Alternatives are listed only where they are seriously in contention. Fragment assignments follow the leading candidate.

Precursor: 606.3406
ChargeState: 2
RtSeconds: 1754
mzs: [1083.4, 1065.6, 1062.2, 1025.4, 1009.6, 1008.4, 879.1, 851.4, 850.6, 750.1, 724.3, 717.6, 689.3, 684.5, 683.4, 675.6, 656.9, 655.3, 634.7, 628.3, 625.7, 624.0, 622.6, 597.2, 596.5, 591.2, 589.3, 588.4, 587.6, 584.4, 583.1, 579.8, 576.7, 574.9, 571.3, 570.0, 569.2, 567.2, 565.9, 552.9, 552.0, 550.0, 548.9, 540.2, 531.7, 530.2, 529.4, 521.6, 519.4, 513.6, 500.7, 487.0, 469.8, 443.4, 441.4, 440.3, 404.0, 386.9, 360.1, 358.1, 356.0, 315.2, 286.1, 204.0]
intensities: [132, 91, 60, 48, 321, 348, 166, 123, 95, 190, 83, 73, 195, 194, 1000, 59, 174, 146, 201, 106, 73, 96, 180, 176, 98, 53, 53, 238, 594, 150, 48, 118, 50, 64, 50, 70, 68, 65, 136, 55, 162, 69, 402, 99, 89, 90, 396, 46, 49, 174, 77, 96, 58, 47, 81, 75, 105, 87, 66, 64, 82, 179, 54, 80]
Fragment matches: 204.0 (y2); 529.4 (y5); 530.2 (y5 13C); 548.9 (y10²⁺); 584.4 (b5); 597.2 (p-H2O²⁺); 628.3 (y6); 683.4 (b6); 684.5 (b6 13C); 724.3 (y7-NH3); 1008.4 (b9); 1065.6 (b10)
Peptide: DRAQLVPVEGK (very high)
Formula: C52H90N16O17 | Theoretical neutral mass: 1210.6670 Da | Precursor error: -0.3 ppm | Matched intensity: 35% | Bonds covered: 5 of 10

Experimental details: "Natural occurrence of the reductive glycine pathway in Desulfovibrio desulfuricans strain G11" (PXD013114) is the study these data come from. The sample under study is from Desulfovibrio falkowii. Tests whether Desulfovibrio desulfuricans strain G11 fixes CO2 through the reductive glycine pathway. Label-free proteomes of cells grown autotrophically (H2/CO2/sulphate) were compared with cells grown heterotrophically with added acetate (acetate/H2/CO2/sulphate), in biological replicates; only two heterotrophic runs are in this set. The sample: strain: G11 (DSM 7057); material: cells; medium: heterotrophic (acetate/H2/CO2/sulphate); time: late exponential phase. enzyme=trypsin. Acquired on LTQ Orbitrap with CID. Low-resolution MS/MS; allow 0.5 m/z on fragment masses.